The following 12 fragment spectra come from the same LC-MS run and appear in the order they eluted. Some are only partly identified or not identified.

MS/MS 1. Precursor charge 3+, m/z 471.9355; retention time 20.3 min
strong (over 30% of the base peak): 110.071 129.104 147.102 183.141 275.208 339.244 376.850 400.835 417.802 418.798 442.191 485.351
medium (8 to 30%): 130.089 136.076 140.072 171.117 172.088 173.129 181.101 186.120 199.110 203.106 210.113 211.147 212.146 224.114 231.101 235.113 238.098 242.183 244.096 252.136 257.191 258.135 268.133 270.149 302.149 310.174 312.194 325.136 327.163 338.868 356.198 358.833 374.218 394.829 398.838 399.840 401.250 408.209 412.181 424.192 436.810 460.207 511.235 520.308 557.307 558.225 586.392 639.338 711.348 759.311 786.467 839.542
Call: PTSSSPATVTPLKK, 0.90
Modifications: none
Precursor mass error: -2.0 ppm
Share of listed intensity explained: 27%
Bond coverage: 5 of 13
Protein match: Biotin transporter (cgR_1788, A0AB72VBN7)
Position in protein: 2-15
Interpreted peaks: [(129.10, "y1-H2O"), (130.09, "y1-NH3"), (171.12, "a2"), (181.10, "b2-H2O"), (199.11, "b2"), (268.13, "b3-H2O"), (275.21, "y2"), (442.19, "b5-H2O"), (460.21, "b5"), (485.35, "y4"), (586.39, "y5"), (711.35, "b8-H2O"), (839.54, "y8-H2O")]

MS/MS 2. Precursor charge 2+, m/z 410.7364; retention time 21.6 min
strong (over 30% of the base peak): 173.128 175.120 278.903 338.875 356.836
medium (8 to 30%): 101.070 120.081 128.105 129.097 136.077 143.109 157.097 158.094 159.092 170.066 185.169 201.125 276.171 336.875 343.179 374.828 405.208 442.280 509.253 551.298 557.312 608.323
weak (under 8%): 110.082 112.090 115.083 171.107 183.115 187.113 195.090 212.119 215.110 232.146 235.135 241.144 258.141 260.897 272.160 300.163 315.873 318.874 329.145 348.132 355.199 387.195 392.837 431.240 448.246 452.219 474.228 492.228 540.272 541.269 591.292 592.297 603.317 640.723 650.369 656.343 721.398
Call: VAVVYGGR, 0.90
Modifications: none
Precursor mass error: -2.5 ppm
Share of listed intensity explained: 15%
Bond coverage: 5 of 7
Protein match: D-alanine--D-alanine ligase (ddl, Q8NQV2)
Position in protein: 11-18
Interpreted peaks: [(136.08, "Imm-Y"), (158.09, "y1-NH3"), (175.12, "y1"), (215.11, "y2-NH3"), (452.22, "y4"), (551.30, "y5"), (650.37, "y6"), (721.40, "y7")]

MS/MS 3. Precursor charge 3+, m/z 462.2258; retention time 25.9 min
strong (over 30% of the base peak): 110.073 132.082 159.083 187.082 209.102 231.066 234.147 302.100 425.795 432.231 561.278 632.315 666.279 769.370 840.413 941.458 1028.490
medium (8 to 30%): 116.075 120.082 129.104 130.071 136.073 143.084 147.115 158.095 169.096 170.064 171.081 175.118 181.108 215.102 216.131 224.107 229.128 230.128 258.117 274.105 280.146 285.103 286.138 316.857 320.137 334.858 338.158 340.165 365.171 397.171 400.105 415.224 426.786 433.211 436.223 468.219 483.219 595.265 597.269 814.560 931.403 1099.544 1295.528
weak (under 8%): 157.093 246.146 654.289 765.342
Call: VDAASTAHAEWAR, 0.99
Modifications: none
Precursor mass error: +1.8 ppm
Share of listed intensity explained: 36%
Bond coverage: 10 of 12
Protein match: Argininosuccinate lyase (argH, O88101)
Position in protein: 460-472
Interpreted peaks: [(110.07, "Imm-H"), (158.10, "y1-NH3"), (175.12, "y1"), (215.10, "b2"), (229.13, "y2-NH3"), (286.14, "b3"), (432.23, "y3"), (468.22, "b10-H2O 2+"), (561.28, "y4"), (632.32, "y5"), (769.37, "y6"), (840.41, "y7"), (941.46, "y8"), (1028.49, "y9"), (1099.54, "y10")]

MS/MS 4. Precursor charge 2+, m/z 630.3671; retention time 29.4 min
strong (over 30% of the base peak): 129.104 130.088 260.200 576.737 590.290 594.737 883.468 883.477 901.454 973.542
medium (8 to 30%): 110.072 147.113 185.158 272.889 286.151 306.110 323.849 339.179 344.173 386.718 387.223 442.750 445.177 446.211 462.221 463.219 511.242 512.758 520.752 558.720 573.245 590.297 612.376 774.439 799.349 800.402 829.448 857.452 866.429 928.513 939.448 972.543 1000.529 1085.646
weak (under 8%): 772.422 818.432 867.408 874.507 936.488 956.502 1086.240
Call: [Gln->pyro-Glu]-QGHRQPLTVLK, 0.99
Modifications: cyclisation to pyroglutamate on the N-terminus
Precursor mass error: +4.0 ppm
Share of listed intensity explained: 37%
Bond coverage: 7 of 10
Protein match: Large ribosomal subunit protein bL21 (rplU, Q8NN50)
Position in protein: 86-96
Interpreted peaks: [(110.07, "Imm-H"), (129.10, "y1-H2O"), (130.09, "y1-NH3"), (147.11, "y1"), (260.20, "y2"), (344.17, "b6 2+"), (462.22, "b4"), (573.25, "b5-NH3"), (590.29, "b5"), (772.42, "a7"), (800.40, "b7"), (883.47, "b8-H2O"), (901.45, "b8"), (972.54, "a9"), (1000.53, "b9")]

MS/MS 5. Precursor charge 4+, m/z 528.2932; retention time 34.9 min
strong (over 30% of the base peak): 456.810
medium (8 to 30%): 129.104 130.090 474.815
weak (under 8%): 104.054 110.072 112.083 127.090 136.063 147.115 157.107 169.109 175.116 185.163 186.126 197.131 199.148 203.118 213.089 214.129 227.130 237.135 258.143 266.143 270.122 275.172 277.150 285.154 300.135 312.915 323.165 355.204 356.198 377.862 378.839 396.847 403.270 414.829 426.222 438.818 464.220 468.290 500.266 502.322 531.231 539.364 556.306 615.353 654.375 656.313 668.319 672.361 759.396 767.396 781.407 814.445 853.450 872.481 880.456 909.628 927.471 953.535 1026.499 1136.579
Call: KKGHHEAELKPLAQSHATK, 0.60; or another sequence or form, 0.40
Interpreted peaks: [(110.07, "Imm-H"), (129.10, "b2 2+"), (147.12, "y1"), (927.47, "y17 2+")]

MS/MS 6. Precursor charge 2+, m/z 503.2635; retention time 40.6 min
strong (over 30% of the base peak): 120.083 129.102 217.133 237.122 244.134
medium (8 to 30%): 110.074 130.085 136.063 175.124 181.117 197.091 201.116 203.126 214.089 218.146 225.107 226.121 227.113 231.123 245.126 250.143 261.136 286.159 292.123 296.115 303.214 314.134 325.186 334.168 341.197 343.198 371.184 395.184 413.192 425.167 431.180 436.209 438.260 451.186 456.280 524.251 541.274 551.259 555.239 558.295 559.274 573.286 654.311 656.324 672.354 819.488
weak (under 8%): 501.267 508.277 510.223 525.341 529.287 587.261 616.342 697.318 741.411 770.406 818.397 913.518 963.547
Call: LDKVSEPFA, 0.90
Modifications: none
Precursor mass error: -5.4 ppm
Share of listed intensity explained: 17%
Bond coverage: 3 of 8
Protein match: Predicted oxidoreductases (Related to aryl-alcohol dehydrogenases) (Cgl0100, Q8NU47)
Position in protein: 307-315
Interpreted peaks: [(120.08, "Imm-F"), (237.12, "y2"), (456.28, "b4"), (672.35, "b6")]

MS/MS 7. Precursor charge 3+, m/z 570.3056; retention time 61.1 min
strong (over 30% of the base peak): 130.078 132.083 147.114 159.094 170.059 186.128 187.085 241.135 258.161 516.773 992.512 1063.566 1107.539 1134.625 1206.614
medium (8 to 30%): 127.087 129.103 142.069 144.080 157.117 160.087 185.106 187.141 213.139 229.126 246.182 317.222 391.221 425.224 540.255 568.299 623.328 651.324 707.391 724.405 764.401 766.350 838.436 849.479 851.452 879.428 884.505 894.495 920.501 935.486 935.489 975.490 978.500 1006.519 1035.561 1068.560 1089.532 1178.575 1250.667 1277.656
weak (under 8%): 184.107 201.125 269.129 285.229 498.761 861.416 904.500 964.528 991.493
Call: WVDGPNRPELLDAVK, 0.90
Modifications: none
Precursor mass error: +0.3 ppm
Share of listed intensity explained: 19%
Bond coverage: 5 of 14
Protein match: D-3-phosphoglycerate dehydrogenase (Cgl1284, Q8NQY7)
Position in protein: 31-45
Interpreted peaks: [(129.10, "y1-H2O"), (147.11, "y1"), (159.09, "Imm-W"), (246.18, "y2"), (258.16, "a2"), (317.22, "y3"), (884.51, "y8"), (1277.66, "b11")]

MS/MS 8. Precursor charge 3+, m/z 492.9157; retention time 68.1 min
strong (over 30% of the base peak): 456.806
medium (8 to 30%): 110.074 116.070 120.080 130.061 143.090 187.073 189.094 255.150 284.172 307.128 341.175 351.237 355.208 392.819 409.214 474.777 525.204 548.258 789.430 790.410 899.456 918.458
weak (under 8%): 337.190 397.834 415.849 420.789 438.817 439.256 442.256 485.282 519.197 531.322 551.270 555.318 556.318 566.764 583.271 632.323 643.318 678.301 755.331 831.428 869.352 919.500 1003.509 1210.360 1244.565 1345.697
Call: STLDAAESFLSHAK, 0.90
Modifications: none
Precursor mass error: -0.2 ppm
Share of listed intensity explained: 14%
Bond coverage: 4 of 13
Protein match: Probable hydrogen peroxide-inducible genes activator (Cgl1925, Q8NP91)
Position in protein: 77-90
Interpreted peaks: [(110.07, "Imm-H"), (120.08, "Imm-F"), (355.21, "y3"), (555.32, "y5"), (789.43, "y7"), (918.46, "y8")]

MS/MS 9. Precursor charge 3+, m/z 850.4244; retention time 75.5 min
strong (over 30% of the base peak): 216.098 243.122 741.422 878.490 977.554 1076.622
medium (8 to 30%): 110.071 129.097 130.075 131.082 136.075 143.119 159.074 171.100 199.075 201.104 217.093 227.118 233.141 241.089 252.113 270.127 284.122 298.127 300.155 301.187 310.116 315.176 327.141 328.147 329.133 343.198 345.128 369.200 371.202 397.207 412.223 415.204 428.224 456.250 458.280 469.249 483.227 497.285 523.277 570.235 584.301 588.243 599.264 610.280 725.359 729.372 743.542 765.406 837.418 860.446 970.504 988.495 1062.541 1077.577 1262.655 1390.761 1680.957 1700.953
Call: SAGIEIEESENQWVVHPGEILGR, 0.90
Modifications: none
Precursor mass error: -1.7 ppm
Share of listed intensity explained: 37%
Bond coverage: 7 of 22
Protein match: 3-phosphoshikimate 1-carboxyvinyltransferase (aroA, Q9Z470)
Position in protein: 214-236
Interpreted peaks: [(110.07, "Imm-H"), (131.08, "a2"), (159.07, "b2"), (216.10, "b3"), (284.12, "int PGE"), (300.16, "int GIE"), (397.21, "int PGEI"), (741.42, "y7"), (878.49, "y8"), (977.55, "y9"), (1076.62, "y10"), (1390.76, "y12")]

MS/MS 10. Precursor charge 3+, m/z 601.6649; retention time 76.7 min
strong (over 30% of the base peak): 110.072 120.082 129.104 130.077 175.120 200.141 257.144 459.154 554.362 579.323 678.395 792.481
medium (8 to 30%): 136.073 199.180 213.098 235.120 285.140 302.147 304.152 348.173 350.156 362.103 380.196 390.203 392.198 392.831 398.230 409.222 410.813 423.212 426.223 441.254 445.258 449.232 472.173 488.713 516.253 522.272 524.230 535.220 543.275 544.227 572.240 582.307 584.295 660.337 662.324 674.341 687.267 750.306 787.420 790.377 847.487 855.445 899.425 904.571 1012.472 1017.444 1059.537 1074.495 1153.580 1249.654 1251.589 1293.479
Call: LIAKQPDMDLVGIFSR, 0.90
Modifications: none
Precursor mass error: -1.8 ppm
Share of listed intensity explained: 29%
Bond coverage: 5 of 15
Protein match: Meso-diaminopimelate D-dehydrogenase (ddh, P04964)
Position in protein: 21-36
Interpreted peaks: [(120.08, "Imm-F"), (175.12, "y1"), (199.18, "a2"), (362.10, "int DMD"), (392.20, "y3-NH3"), (409.22, "y3"), (459.15, "int PDMD"), (554.36, "b5"), (572.24, "int PDMDL"), (579.32, "y5"), (678.40, "y6")]

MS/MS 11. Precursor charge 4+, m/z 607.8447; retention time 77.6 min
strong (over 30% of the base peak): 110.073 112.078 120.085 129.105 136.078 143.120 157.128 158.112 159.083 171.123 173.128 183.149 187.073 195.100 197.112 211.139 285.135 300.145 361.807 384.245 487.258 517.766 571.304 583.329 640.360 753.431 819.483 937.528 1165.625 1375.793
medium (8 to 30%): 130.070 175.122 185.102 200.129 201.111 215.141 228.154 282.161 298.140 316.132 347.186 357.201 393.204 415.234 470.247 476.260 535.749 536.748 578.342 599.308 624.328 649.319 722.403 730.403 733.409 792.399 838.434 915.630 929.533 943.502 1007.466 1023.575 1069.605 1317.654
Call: VAALDAEIAKAPLPDSILGIGHTR, 0.90
Modifications: none
Precursor mass error: +0.5 ppm
Share of listed intensity explained: 20%
Bond coverage: 7 of 23
Protein match: Glutamine--fructose-6-phosphate aminotransferase [isomerizing] (glmS, Q8NND3)
Position in protein: 57-80
Interpreted peaks: [(110.07, "Imm-H"), (143.12, "a2"), (175.12, "y1"), (470.25, "y4"), (583.33, "y5"), (640.36, "y6"), (753.43, "y7"), (1165.63, "y11"), (1375.79, "y13")]

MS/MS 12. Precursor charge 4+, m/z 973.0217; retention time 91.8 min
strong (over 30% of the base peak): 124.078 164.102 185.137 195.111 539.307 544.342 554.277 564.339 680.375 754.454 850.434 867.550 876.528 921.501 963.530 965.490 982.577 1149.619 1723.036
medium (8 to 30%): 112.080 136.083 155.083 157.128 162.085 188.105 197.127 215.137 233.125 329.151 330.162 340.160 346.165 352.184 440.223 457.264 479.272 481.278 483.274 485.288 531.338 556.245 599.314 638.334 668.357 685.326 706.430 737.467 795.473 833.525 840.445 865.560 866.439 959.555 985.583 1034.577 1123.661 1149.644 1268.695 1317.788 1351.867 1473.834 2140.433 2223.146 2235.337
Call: ALVAAHSAELADAAEAANVDLYFEAAVAGAIPVVGPLRR, 0.60; or another sequence or form, 0.40
Interpreted peaks: [(850.43, "b9"), (876.53, "y8-NH3"), (963.53, "b10"), (1034.58, "b11")]

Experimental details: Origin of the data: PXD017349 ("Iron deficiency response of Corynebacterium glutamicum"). The sample was prepared from Corynebacterium glutamicum ATCC 13032. The study examines how the soil bacterium Corynebacterium glutamicum adjusts its proteome to iron limitation during growth in glucose minimal medium. Wild-type cells were grown with regular (36 µM) or low (1 µM) iron in biological triplicates, with technical replicates, and harvested in late exponential phase. They were analysed by shotgun nanoLC-MS/MS and SWATH-MS quantification. Cells disrupted by bead beating; soluble proteins digested in solution with trypsin; ultrafiltered through a 10 kDa filter; nanoLC-MS/MS shotgun (DDA) and SWATH-MS on a TripleTOF 6600. Cleavage enzyme: trypsin. Source instrument: TripleTOF 6600.